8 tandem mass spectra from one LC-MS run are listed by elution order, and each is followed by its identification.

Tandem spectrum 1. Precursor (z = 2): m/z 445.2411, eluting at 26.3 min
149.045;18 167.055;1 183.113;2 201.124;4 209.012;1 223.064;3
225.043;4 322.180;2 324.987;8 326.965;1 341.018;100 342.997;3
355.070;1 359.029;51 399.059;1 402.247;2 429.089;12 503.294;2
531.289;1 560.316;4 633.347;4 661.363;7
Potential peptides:
  EVTGTGLGR	highly likely, 90%
Bond coverage: 4 of 8 | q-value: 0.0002
Interpreted peaks: 201.12 -> a2, 322.18 -> y7-H2O++, 402.25 -> y4, 503.29 -> y5, 560.32 -> y6, 661.36 -> y7

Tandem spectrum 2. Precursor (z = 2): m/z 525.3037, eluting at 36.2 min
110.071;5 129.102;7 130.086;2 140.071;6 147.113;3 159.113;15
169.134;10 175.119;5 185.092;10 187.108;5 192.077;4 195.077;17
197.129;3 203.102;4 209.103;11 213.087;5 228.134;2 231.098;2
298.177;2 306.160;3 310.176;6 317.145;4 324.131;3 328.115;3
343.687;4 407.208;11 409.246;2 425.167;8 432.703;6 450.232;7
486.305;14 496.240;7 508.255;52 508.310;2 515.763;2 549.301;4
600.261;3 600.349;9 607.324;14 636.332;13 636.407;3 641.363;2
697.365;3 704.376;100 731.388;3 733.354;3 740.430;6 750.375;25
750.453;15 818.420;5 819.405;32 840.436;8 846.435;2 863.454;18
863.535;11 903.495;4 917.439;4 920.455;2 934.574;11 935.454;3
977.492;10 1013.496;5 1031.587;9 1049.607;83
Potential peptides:
  DAINKVVYK	highly likely, 90%
Bond coverage: 8 of 8 | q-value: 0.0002
Interpreted peaks: 129.10 -> y1-H2O, 130.09 -> y1-NH3, 147.11 -> y1, 310.18 -> y2, 409.25 -> y3, 508.31 -> y4, 636.41 -> y5, 641.36 -> b6, 740.43 -> b7, 750.45 -> y6, 863.54 -> y7, 903.50 -> b8, 934.57 -> y8, 1049.61 -> precursor
Probably mixed in: ETDPVTTMR (2+), giving 175.12 -> y1, 231.10 -> b2, 306.16 -> y2, 407.21 -> y3, 508.26 -> y4, 607.32 -> y5, 704.38 -> y6, 819.41 -> y7, 920.46 -> y8

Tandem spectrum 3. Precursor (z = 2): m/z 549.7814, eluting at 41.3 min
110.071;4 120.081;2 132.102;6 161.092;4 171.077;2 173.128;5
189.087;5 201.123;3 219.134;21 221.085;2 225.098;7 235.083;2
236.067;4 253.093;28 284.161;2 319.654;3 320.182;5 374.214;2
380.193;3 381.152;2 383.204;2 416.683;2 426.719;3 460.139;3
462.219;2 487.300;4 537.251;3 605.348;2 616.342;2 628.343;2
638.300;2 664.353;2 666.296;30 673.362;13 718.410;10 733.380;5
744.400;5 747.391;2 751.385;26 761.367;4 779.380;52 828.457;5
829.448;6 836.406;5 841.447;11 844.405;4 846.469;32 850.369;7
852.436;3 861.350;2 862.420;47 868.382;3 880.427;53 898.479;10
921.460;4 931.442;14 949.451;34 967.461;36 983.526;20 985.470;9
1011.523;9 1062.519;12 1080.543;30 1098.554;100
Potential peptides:
  DHQREITSL	almost certain, 99%
Bond coverage: 8 of 8 | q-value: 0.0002
Interpreted peaks: 110.07 -> immonium H, 132.10 -> y1, 161.09 -> internal-TS-CO, 171.08 -> internal-TS-H2O, 189.09 -> internal-TS, 201.12 -> y2-H2O, 219.13 -> y2, 225.10 -> a2, 235.08 -> b2-H2O, 253.09 -> b2, 320.18 -> y3, 381.15 -> b3, 537.25 -> b4, 638.30 -> a5, 666.30 -> b5, 718.41 -> y6, 751.39 -> a6, 761.37 -> b6-H2O, 779.38 -> b6, 828.46 -> y7-H2O, 829.45 -> y7-NH3, 846.47 -> y7, 852.44 -> a7, 862.42 -> b7-H2O, 880.43 -> b7, 949.45 -> b8-H2O, 967.46 -> b8, 983.53 -> y8, 1098.55 -> precursor

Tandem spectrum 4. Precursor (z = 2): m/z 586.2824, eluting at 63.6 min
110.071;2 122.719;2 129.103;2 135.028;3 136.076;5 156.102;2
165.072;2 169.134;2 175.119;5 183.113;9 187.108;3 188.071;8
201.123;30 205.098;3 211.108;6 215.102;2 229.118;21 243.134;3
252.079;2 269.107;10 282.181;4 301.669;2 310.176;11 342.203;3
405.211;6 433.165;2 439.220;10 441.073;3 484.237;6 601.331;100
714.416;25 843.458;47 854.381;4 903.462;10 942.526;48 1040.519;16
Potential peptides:
  MHNEKVDLW	highly likely, 90%
Bond coverage: 4 of 8 | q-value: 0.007
Interpreted peaks: 110.07 -> immonium H, 205.10 -> y1, 269.11 -> b2, 484.24 -> b8++, 854.38 -> b7, 903.46 -> y7, 1040.52 -> y8

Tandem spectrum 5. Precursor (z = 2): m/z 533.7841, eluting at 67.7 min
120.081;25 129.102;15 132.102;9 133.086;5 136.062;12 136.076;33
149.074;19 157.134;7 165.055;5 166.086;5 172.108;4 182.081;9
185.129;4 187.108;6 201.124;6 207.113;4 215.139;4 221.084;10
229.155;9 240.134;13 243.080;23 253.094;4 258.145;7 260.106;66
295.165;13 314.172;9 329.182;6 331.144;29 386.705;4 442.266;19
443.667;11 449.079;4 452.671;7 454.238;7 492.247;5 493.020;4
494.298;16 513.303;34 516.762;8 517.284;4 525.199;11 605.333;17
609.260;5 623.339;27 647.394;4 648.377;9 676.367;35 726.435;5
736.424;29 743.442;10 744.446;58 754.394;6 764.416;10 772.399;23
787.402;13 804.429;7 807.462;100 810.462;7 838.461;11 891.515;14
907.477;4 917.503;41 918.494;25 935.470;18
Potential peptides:
  MQALEKAYI	almost certain, 99%
Bond coverage: 6 of 8 | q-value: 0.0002
Interpreted peaks: 132.10 -> y1, 136.08 -> immonium Y, 157.13 -> internal-AL-CO, 185.13 -> internal-AL, 240.13 -> internal-EK-H2O, 243.08 -> b2-NH3, 258.15 -> internal-EK, 260.11 -> b2, 295.17 -> y2, 314.17 -> internal-ALE, 329.18 -> internal-EKA, 331.14 -> b3, 386.71 -> b7++, 442.27 -> internal-ALEK, 492.25 -> internal-EKAY, 494.30 -> y4, 605.33 -> y5-H2O, 623.34 -> y5, 736.42 -> y6, 754.39 -> b7-H2O, 772.40 -> b7, 807.46 -> y7, 907.48 -> a8, 917.50 -> y8-H2O, 918.49 -> y8-NH3, 935.47 -> b8

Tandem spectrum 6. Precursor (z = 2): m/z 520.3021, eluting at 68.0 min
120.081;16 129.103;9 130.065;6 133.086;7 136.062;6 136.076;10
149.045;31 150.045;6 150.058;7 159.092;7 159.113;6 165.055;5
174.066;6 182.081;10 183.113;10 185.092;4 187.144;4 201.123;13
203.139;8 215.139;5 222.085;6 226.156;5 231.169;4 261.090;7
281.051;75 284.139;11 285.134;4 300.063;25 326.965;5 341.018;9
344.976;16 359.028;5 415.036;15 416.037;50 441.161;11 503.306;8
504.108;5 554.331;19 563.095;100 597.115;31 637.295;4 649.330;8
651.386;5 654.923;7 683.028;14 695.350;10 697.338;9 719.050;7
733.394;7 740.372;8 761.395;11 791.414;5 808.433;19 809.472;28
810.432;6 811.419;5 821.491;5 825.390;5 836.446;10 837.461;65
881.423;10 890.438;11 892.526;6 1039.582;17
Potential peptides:
  KPTVQPWIA	highly likely, 90%
Bond coverage: 4 of 8 | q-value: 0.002
Interpreted peaks: 159.09 -> immonium W, 203.14 -> y2, 226.16 -> b2, 554.33 -> b5, 651.39 -> b6, 809.47 -> a7, 837.46 -> b7

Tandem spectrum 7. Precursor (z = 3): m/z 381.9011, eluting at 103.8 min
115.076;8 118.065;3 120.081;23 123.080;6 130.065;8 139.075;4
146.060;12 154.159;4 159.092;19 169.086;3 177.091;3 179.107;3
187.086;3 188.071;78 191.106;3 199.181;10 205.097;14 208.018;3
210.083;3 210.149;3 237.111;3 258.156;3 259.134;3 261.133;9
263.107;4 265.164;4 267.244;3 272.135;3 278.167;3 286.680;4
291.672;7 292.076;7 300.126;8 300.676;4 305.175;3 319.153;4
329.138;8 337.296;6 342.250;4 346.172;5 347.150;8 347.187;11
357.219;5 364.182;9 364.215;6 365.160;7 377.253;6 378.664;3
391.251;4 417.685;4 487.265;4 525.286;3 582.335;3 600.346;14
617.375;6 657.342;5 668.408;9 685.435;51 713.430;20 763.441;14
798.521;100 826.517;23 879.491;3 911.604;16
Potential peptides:
  DRSKLILIW	almost certain, 99%
Bond coverage: 6 of 8 | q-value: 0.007
Interpreted peaks: 159.09 -> immonium W, 187.09 -> y1-H2O, 205.10 -> y1, 272.14 -> b2, 291.67 -> b5-H2O++, 300.68 -> b5++, 357.22 -> b6++, 487.27 -> b4, 582.34 -> b5-H2O, 600.35 -> b5, 685.44 -> a6, 713.43 -> b6, 798.52 -> a7, 826.52 -> b7

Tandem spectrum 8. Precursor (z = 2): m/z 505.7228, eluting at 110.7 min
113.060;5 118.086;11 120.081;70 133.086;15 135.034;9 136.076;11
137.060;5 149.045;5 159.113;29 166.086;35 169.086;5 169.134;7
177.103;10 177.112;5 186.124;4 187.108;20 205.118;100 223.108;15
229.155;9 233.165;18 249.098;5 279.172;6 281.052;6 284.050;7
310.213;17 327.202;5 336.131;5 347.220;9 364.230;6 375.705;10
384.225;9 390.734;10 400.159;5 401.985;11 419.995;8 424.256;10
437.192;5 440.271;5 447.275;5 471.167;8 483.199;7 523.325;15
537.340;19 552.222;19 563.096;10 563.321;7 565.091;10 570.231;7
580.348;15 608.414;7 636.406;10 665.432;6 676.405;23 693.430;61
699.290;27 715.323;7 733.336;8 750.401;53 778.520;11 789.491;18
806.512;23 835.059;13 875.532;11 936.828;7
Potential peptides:
  (-17.03)-QHSFSFAGF	almost certain, 99%
Bond coverage: 6 of 8 | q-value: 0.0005
Interpreted peaks: 120.08 -> immonium F, 166.09 -> y1, 223.11 -> y2, 249.10 -> b2, 336.13 -> b3, 483.20 -> b4, 552.22 -> b5-H2O, 570.23 -> b5, 699.29 -> b6-H2O

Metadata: The biological source of the sample is Homo sapiens. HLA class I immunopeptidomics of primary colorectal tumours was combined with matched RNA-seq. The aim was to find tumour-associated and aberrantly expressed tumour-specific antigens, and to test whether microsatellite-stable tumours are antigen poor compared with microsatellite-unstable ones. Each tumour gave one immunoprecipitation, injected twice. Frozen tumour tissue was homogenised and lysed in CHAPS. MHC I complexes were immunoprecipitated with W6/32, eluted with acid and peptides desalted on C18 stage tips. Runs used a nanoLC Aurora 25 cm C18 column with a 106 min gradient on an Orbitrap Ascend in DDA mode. Sample conditions: material: primary tumor tissue (colon); clinical group: colorectal adenocarcinoma; extract: HLA class I peptides (W6/32 immunoprecipitation). Protease: none. The instrument was Orbitrap Ascend.